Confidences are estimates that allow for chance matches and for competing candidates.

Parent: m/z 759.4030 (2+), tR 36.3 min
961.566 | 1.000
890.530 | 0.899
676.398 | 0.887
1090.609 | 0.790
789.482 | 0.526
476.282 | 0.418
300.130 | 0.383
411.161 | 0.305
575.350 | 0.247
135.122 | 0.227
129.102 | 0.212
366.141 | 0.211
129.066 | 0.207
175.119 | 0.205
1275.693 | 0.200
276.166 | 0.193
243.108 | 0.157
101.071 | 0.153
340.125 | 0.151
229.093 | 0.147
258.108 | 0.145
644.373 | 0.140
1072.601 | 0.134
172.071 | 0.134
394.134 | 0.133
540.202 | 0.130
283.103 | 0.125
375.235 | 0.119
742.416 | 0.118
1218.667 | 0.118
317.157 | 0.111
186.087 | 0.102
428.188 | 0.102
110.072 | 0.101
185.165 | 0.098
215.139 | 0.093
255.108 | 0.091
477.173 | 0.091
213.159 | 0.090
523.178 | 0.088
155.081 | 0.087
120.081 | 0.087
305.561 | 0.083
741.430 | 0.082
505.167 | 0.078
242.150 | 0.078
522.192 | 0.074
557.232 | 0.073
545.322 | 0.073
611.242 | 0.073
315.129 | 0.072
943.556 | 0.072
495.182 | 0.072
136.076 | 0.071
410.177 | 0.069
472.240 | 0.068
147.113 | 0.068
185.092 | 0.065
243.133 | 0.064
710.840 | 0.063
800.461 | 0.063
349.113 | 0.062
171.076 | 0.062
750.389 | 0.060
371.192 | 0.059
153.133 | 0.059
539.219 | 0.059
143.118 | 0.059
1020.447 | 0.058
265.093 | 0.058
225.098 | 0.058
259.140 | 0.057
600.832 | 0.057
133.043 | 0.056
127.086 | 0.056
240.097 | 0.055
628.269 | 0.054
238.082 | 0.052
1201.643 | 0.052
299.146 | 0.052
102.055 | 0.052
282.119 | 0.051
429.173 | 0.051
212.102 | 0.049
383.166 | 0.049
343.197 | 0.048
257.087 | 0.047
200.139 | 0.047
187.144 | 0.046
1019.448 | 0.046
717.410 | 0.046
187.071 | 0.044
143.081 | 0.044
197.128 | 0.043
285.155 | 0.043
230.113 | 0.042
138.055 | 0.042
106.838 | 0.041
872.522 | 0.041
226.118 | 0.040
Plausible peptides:
- AGNGQEATITVTVTR | 99%
PTMs: none | Chemical formula: C62H108N20O24 | Monoisotopic mass: 1516.7845 Da | Precursor mass error: +4.6 ppm | Intensity explained: 68% | Cleavages seen: 13 of 14 | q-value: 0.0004 | Organism: Mus musculus
Fragment ions:
175.119: y1
276.166: y2
375.235: y3
476.282: y4
575.350: y5
676.398: y6
789.482: y7
890.530: y8
961.566: y9
1090.609: y10
1218.667: y11
1275.693: y12
129.066: b2
243.108: b3
300.130: b4
428.188: b5
557.232: b6
628.269: b7
259.140: y2-NH3
872.522: y8-H2O
943.556: y9-H2O
1072.601: y10-H2O
1201.643: y11-NH3
600.832: y11-H2O^2+
225.098: b3-H2O
282.119: b4-H2O
283.103: b4-NH3
410.177: b5-H2O
411.161: b5-NH3
539.219: b6-H2O
540.202: b6-NH3
611.242: b7-NH3
101.071: a2
750.389: p-H2O^2+
172.071: internal-GN
186.087: internal-GQ
187.144: internal-TI-CO
197.128: internal-TI-H2O
215.139: internal-TI
229.093: internal-GNG
230.113: internal-QE-CO
240.097: internal-QE-H2O
258.108: internal-QE
315.129: internal-GQE
429.173: internal-NGQE
102.055: immonium E

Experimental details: Organism: Mus musculus. Experimental condition: treatment: pulsed SILAC heavy lysine diet. Protease for the digest: trypsin. Fragmentation by HCD.